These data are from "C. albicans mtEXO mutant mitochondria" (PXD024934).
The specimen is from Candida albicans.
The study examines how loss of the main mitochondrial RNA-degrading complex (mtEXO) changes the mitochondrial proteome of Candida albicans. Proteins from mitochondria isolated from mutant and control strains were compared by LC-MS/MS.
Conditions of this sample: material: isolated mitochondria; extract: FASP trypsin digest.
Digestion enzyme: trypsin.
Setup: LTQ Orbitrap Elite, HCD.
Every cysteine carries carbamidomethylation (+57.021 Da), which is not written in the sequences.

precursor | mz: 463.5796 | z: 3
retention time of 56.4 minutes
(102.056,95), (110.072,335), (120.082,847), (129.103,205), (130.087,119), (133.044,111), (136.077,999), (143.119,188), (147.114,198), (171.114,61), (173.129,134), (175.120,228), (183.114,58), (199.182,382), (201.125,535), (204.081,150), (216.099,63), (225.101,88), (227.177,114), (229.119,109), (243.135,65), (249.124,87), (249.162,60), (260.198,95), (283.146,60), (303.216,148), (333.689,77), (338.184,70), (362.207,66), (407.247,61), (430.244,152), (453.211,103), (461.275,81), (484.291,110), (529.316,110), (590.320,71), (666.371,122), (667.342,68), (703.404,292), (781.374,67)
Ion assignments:
  147.114 y1 +K
  260.198 y2 +I
  484.291 y4 +SH
  129.103 y1-H2O
  130.087 y1-NH3
  338.184 internal ISH
  102.056 immonium E
  110.072 immonium H
  136.077 immonium Y
Peptide matches:
1. YGLNETNISHIK (probable, 90%)
PTMs: none; Calculated mass: 1387.7096 Da; Mass error: +5.3 ppm; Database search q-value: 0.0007; Order taken from the database: Y1-I8, S9-H10